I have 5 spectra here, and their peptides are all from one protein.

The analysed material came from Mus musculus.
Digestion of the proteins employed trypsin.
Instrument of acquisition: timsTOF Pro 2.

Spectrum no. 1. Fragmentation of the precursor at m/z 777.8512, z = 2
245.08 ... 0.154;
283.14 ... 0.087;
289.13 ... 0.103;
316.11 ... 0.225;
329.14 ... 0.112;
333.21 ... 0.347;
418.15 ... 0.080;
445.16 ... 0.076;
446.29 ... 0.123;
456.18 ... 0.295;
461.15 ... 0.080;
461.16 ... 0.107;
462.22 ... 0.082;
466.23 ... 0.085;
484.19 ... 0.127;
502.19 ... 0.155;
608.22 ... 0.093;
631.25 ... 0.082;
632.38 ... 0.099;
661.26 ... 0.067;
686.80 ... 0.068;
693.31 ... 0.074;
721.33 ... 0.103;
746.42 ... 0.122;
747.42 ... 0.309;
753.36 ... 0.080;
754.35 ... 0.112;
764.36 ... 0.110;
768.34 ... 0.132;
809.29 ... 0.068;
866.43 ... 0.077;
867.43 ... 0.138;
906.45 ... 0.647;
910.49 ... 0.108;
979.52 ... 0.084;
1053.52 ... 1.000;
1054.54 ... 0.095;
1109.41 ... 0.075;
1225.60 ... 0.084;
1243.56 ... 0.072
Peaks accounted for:
333.21,y3
446.29,y4
632.38,y5
746.42,y6
906.45,y7
1053.52,y8
245.08,b2
316.11,b3
502.19,b4
809.29,b6
1109.41,b8
484.19,b4-H2O
631.25,b5-H2O
Best candidate: EDAWFC[Carbamidomethyl]NWISVK
P(correct): 99%

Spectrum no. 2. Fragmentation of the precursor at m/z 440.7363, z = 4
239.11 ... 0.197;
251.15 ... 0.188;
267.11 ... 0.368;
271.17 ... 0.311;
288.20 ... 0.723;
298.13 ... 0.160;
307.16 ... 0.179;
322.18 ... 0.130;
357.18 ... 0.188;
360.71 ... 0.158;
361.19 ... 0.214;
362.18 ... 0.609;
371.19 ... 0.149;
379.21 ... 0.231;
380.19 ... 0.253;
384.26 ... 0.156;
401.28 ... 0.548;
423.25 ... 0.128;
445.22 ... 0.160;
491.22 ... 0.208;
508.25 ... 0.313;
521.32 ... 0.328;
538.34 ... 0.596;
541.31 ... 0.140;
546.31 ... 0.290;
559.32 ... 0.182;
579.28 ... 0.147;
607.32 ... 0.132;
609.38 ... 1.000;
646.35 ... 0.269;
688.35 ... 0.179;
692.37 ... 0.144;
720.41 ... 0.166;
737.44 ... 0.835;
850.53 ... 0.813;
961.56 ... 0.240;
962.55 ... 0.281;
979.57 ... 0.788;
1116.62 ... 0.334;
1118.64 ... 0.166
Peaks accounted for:
288.20,y2
401.28,y3
538.34,y4
609.38,y5
737.44,y6
850.53,y7
979.57,y8
1116.62,y9
271.17,y2-NH3
384.26,y3-NH3
521.32,y4-NH3
720.41,y6-NH3
360.71,y6-NH3++
961.56,y8-H2O
962.55,y8-NH3
239.11,int HE-CO
251.15,int LH
267.11,int HE
357.18,int DLQ
371.19,int ELQ
379.21,int QLH
508.25,int QLHE
Best candidate: SSDLQLHELQAHLLR
P(correct): 99%

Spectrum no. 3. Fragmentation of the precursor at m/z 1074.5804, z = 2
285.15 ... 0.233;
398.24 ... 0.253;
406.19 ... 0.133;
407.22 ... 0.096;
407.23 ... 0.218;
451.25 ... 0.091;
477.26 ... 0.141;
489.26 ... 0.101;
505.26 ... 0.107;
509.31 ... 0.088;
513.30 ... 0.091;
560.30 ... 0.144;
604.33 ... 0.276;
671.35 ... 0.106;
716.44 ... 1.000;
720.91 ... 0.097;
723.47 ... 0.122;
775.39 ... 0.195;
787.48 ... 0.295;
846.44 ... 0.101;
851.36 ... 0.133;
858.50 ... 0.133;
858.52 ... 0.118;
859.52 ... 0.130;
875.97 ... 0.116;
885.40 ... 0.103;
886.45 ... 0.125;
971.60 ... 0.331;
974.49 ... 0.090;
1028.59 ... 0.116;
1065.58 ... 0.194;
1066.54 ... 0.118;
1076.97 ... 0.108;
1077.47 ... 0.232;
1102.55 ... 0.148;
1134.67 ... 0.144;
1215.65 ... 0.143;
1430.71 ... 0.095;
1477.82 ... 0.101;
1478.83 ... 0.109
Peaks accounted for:
407.23,y3
716.44,y6
787.48,y7
858.52,y8
971.60,y9
1134.67,y10
1477.82,y13
875.97,y15++
285.15,b3
398.24,b4
671.35,b6
886.45,b8
1065.58,precursor-H2O++
859.52,y8 13C
1478.83,y13 13C
Best candidate: ANVILC[Carbamidomethyl]SQQYLAAPLVM[Oxidation]LK
P(correct): 99%

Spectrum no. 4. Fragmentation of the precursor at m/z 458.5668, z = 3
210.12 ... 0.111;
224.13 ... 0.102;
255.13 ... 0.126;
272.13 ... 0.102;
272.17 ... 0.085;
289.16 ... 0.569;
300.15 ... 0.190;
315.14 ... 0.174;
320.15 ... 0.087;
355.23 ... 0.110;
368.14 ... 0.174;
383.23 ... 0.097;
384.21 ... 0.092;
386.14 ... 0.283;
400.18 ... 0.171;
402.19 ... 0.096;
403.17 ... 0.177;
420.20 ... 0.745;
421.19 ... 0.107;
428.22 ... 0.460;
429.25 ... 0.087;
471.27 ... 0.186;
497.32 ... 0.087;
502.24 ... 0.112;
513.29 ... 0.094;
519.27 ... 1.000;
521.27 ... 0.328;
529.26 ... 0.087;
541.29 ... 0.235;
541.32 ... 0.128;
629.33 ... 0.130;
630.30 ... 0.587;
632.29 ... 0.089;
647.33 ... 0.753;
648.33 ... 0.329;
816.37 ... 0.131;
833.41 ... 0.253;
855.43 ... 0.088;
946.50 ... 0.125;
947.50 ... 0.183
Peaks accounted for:
289.16,y2
420.20,y3
519.27,y4
647.33,y5
833.41,y6
946.50,y7
300.15,b3
428.22,b4
541.29,b5
855.43,b7
272.13,y2-NH3
402.19,y3-H2O
403.17,y3-NH3
502.24,y4-NH3
630.30,y5-NH3
816.37,y6-NH3
529.26,y8-NH3++
541.32,int LQLW
Best candidate: DALQLWQVMNR
P(correct): 99%

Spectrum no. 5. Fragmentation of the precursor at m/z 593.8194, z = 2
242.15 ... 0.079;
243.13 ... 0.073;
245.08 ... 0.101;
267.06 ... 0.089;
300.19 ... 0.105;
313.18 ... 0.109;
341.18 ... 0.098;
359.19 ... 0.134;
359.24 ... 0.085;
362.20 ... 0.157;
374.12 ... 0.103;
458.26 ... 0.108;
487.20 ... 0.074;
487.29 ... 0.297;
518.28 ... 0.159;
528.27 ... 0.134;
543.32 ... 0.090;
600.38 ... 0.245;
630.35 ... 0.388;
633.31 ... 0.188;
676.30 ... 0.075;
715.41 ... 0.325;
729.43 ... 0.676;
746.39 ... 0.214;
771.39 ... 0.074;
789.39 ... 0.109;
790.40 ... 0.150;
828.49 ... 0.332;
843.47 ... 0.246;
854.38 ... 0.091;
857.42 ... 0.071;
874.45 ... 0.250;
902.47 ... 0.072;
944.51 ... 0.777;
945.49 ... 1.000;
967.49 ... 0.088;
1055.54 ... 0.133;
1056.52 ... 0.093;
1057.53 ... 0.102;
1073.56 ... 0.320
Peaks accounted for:
518.28,y4
633.31,y5
746.39,y6
874.45,y7
945.49,y8
1073.56,y9
242.15,b2
313.18,b3
857.42,y7-NH3
1055.54,y9-H2O
1056.52,y9-NH3
528.27,y9-H2O++
487.20,int LDEE
Best candidate: LQAQLDEELK
P(correct): 99%
Likely co-fragmented peptide: IETQDIQALR [z=2] - b2 243.13, y3 359.24, y6 715.41, y7 843.47, y8 944.51

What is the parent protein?
Polyunsaturated fatty acid lipoxygenase ALOX15 (Alox15, P39654).

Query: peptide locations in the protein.
EDAWFCNWISVK (73-84), LQAQLDEELK (261-270), ANVILCSQQYLAAPLVMLK (287-305), SSDLQLHELQAHLLR (350-364), DALQLWQVMNR (464-474).

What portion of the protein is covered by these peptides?
67 of 663 residues covered (10%).